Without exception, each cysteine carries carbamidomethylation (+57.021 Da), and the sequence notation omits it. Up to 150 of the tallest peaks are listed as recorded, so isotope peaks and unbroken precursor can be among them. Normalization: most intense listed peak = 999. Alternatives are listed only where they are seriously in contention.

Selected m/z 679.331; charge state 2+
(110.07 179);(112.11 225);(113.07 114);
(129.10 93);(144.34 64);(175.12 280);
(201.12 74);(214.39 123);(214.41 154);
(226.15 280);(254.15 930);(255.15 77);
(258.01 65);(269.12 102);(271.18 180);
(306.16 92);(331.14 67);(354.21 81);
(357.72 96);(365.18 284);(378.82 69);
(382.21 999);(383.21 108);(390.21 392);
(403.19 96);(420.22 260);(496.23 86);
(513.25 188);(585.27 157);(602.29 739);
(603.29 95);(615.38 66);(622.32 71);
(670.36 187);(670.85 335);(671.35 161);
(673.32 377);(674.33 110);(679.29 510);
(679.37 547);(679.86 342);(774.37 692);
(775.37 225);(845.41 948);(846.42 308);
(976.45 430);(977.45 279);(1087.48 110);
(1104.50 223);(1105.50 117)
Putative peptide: (+26.02)-INQMATAPDSQR, probability 85%
Modifications: an acetaldehyde adduct on the N-terminus | Backbone bonds with an ion: 8 of 11 | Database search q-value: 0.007 | From protein: Structural maintenance of chromosomes protein 3 (SMC3, Q9UQE7) | Taxon: Homo sapiens | Observed mass: 1356.647 Da
Annotation: 112.11 -> a1; 175.12 -> y1; 226.15 -> a2; 254.15 -> b2; 255.15 -> b2 M+1; 331.14 -> internal QMA; 354.21 -> a3; 365.18 -> b3-NH3; 382.21 -> b3; 383.21 -> b3 M+1; 390.21 -> y3; 496.23 -> b4-NH3; 513.25 -> b4; 585.27 -> y5-NH3; 602.29 -> y5; 603.29 -> y5 M+1; 673.32 -> y6; 674.33 -> y6 M+1; 774.37 -> y7; 775.37 -> y7 M+1; 845.41 -> y8; 846.42 -> y8 M+1; 976.45 -> y9; 977.45 -> y9 M+1; 1087.48 -> y10-NH3; 1104.50 -> y10; 1105.50 -> y10 M+1

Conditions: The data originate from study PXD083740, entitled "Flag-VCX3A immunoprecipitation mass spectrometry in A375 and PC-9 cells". The sample was obtained from Homo sapiens. Recorded for this sample: material: nuclear extract; genotype: doxycycline-inducible 3xFlag-VCX3A; extract: anti-Flag immunoprecipitate. Protease for the digest: trypsin. Fragment spectra were generated by HCD and measured on Q Exactive HF.